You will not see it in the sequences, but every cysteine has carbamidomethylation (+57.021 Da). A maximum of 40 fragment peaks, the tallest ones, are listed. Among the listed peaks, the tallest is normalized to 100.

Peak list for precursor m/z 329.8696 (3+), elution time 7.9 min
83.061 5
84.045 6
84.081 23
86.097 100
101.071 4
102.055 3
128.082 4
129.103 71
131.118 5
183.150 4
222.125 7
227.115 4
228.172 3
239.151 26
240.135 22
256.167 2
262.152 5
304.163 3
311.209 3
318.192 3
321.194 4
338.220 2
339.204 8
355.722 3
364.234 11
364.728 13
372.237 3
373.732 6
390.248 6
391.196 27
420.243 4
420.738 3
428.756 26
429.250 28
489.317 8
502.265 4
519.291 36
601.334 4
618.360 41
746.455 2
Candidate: IQKVKSRE - 0.99
Theoretical neutral mass: 986.5873 Da | Error: -0.3 ppm | Explained intensity: 61% | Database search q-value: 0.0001 | From protein: Keratin, type II cytoskeletal 1 (KRT1, P04264) | Protein positions: 173-180 | Taxon: Homo sapiens | Order taken from the database: I1-Q2, R7-E8
Fragment ions:
84.05 → imm. E-H2O
84.08 → imm. K-NH3
86.10 → imm. L/I
101.07 → imm. Q
102.06 → imm. E
228.17 → int. KV
304.16 → y2
364.73 → y6-H2O^2+
372.24 → int. KSR
373.73 → y6^2+
391.20 → y3
428.76 → y7-H2O^2+
429.25 → y7-NH3^2+
502.27 → y4-NH3
519.29 → y4
601.33 → y5-NH3
618.36 → y5
746.46 → y6

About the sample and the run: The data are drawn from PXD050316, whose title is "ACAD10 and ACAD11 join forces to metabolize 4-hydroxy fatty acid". Taxon: Homo sapiens. Digestion protease: Glu-C. Which instrument and fragmentation? Orbitrap Fusion Lumos and HCD.